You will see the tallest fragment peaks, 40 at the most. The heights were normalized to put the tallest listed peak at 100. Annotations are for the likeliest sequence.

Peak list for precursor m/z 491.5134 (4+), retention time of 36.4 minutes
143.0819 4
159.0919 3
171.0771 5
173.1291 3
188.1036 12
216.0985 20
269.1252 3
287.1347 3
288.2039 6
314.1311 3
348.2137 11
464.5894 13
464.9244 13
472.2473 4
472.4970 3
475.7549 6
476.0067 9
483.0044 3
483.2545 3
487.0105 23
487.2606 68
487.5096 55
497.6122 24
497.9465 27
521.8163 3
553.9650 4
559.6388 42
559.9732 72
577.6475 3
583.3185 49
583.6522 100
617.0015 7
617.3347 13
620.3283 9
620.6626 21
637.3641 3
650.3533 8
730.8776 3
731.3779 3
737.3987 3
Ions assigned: y2 at 288.2039, y8++ at 521.8163, y8+++ at 348.2137, y11+++ at 464.5894, y12+++ at 497.6122, y13+++ at 559.6388, y14+++ at 583.3185, y15+++ at 617.0015, b2 at 216.0985, b3 at 287.1347, y12-NH3++ at 737.3987, b3-H2O at 269.1252, a2 at 188.1036, precursor-H2O++++ at 487.0105, precursor-NH3++++ at 487.2606, W immonium at 159.0919, y11+++ isotope at 464.9244, precursor-NH3++++ isotope at 487.5096, y12+++ isotope at 497.9465, y13+++ isotope at 559.9732, y14+++ isotope at 583.6522, y15+++ isotope at 617.3347
Best match: NTAWVSFDGRKRQEIR
ID confidence: 90%
Competing matches: none in contention
Chemical formula: C85H135N29O25
Theoretical neutral mass: 1962.0184 Da
Precursor mass error: +3.1 ppm
Bond coverage: 7 of 15
Residues the ladder does not order: S6-D8, G9-E14, I15-R16

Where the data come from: Sample organism: Homo sapiens. For digestion, trypsin was used. Precursors were fragmented using HCD.